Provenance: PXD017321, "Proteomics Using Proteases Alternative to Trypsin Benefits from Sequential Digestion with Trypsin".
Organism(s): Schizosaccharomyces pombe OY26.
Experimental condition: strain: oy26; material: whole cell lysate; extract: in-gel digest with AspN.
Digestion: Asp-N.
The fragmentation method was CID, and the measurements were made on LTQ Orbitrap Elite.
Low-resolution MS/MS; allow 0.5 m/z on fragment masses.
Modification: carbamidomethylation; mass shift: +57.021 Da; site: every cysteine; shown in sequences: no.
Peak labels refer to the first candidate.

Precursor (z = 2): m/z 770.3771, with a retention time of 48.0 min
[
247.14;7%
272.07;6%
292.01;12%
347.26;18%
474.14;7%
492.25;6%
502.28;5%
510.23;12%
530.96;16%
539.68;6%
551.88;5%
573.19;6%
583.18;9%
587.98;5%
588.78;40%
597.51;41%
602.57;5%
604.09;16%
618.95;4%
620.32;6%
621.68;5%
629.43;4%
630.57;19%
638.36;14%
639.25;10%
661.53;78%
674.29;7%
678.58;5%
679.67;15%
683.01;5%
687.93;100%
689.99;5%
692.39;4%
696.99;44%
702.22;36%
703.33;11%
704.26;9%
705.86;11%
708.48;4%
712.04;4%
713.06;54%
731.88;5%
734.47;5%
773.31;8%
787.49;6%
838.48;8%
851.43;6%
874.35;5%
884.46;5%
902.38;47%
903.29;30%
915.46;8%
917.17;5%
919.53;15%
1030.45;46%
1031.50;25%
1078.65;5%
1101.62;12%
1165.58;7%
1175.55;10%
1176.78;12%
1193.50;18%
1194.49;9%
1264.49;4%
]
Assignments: y3 = 347.26, y4 = 510.23, y5 = 638.36, y7 = 838.48, y12++ = 713.06, b2 = 272.07, b4 = 502.28, b5 = 573.19, b6 = 702.22, b7 = 773.31, b8 = 902.38, b9 = 1030.45, b10 = 1193.50, b10++ = 597.51, b11++ = 661.53, b12++ = 696.99, y4-H2O = 492.25, y5-H2O = 620.32, b8-H2O = 884.46, b10-H2O = 1175.55, a4 = 474.14, a6 = 674.29, a8 = 874.35, a10 = 1165.58, b6 isotope = 703.33, b8 isotope = 903.29, b9 isotope = 1031.50, b10 isotope = 1194.49
Peptide call: DRMVAEAEKYKAE
Confidence: 0.99
Mods: none
Theoretical neutral mass: 1538.7399 Da
Precursor mass error: -0.2 ppm
Backbone bonds with an ion: 11 of 12
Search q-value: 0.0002
Protein match: Probable heat shock protein ssa2 (ssa2, O59855)
Protein positions: 514-526
Species: Schizosaccharomyces pombe
Order not shown by the fragments: M3-V4